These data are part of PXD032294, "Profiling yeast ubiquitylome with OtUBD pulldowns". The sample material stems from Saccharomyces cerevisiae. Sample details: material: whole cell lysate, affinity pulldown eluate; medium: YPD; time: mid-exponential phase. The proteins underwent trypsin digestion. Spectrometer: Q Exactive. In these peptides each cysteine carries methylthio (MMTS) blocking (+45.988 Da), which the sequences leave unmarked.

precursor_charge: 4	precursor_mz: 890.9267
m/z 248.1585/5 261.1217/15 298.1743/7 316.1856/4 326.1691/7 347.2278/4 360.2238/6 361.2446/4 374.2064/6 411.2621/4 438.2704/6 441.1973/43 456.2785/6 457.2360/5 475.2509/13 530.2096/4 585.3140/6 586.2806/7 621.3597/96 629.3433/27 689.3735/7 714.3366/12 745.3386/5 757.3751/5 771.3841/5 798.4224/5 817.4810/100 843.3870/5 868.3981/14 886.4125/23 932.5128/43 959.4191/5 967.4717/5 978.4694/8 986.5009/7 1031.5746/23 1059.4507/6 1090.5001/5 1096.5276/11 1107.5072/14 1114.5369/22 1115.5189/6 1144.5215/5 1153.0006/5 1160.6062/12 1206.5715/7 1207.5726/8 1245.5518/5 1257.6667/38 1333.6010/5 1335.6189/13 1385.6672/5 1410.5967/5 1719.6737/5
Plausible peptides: {"EVKVEGEDVEMTDEGAKAEQEPEVDPVPYITK": "probable"}
Modifications: none | Calculated mass: 3559.6764 Da | Share of listed intensity explained: 75% | Bonds covered: 14 of 31 | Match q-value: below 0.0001 | Protein: Cell division control protein 48 (CDC48, P25694)
Ions assigned:
248.1585 y2
261.1217 int(PY)
326.1691 int(PEV)
361.2446 y3
374.2064 int(PYI)
438.2704 b4-H2O
441.1973 int(PEVD)
456.2785 b4
457.2360 int(KAEQ)
475.2509 int(PYIT)
585.3140 b5
621.3597 y5
629.3433 y11 2+
771.3841 b7
817.4810 y7
868.3981 b8-H2O
886.4125 b8
932.5128 y8
967.4717 b9-H2O
1031.5746 y9
1096.5276 b10-H2O
1114.5369 b10
1160.6062 y10
1245.5518 b11
1257.6667 y11